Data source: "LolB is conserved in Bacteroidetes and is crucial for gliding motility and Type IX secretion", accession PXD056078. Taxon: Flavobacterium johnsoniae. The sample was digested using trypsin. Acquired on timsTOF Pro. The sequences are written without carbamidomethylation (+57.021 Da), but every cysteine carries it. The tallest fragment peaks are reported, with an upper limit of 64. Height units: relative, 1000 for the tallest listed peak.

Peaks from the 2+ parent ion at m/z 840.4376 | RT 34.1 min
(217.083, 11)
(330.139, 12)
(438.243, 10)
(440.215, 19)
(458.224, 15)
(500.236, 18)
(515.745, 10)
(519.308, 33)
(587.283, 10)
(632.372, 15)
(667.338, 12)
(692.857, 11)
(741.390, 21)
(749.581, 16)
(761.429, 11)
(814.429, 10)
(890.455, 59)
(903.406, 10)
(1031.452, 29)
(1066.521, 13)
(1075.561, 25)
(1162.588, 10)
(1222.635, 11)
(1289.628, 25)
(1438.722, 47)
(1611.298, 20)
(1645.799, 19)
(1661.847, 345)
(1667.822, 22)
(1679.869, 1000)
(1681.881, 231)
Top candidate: QISEFGKEEIQIMK
Estimated confidence: 90%
PTMs: none
Calculated monoisotopic mass: 1678.8600 Da
Precursor error: +0.4 ppm
Explained intensity: 14%
Cleavages seen: 7 of 13
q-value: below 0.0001
Protein: Glycosyltransferase involved in cell wall bisynthesis (SAMN05444388_101908, A0A1M5HLC5)
Peak identities: 440.22 -> b4-H2O, 458.22 -> b4, 515.75 -> b9-H2O^2, 587.28 -> b5-H2O, 632.37 -> y5, 667.34 -> y11-H2O^2, 692.86 -> b12-H2O^2, 761.43 -> y6, 890.46 -> y7, 1031.45 -> b9-NH3, 1075.56 -> y9, 1222.64 -> y10, 1289.63 -> b11, 1438.72 -> y12